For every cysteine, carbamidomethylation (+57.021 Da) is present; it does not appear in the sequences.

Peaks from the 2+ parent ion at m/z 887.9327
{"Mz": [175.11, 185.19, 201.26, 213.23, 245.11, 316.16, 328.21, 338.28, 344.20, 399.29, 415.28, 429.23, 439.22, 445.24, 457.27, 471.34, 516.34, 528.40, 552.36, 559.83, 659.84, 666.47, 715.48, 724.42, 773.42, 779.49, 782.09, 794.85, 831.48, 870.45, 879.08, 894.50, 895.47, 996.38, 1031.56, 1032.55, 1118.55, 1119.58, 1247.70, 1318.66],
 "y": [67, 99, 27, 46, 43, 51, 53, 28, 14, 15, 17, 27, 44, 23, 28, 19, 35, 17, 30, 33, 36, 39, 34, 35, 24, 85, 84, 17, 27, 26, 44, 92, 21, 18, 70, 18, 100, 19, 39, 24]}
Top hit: LVDEAESHDLNLTYR - 0.99
Modifications: none | Error: -1.4 ppm | Intensity explained: 80% | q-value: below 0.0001 | Measured neutral mass: 1773.851 Da | Order not shown by the fragments: none
Labelled peaks: 175.11 = y1; 185.19 = a2; 213.23 = b2; 328.21 = b3; 338.28 = y2; 429.23 = a4; 439.22 = y3; 457.27 = b4; 516.34 = y8++; 528.40 = b5; 552.36 = y4; 559.83 = y9++; 659.84 = y11++; 666.47 = y5; 724.42 = y12++; 779.49 = y6; 782.09 = y13++; 831.48 = y14++; 879.08 = parent-H2O++; 894.50 = y7; 895.47 = y7 iso1; 996.38 = b9; 1031.56 = y8; 1032.55 = y8 iso1; 1118.55 = y9; 1119.58 = y9 iso1; 1247.70 = y10; 1318.66 = y11

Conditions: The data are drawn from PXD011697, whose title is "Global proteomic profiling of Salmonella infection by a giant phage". Derived from Salmonella phage SPN3US. Sample conditions: material: cells; medium: M9CA medium with glucose. Digestion: trypsin. Data acquired on Orbitrap Fusion Lumos. Fragment tolerance: 0.5 m/z.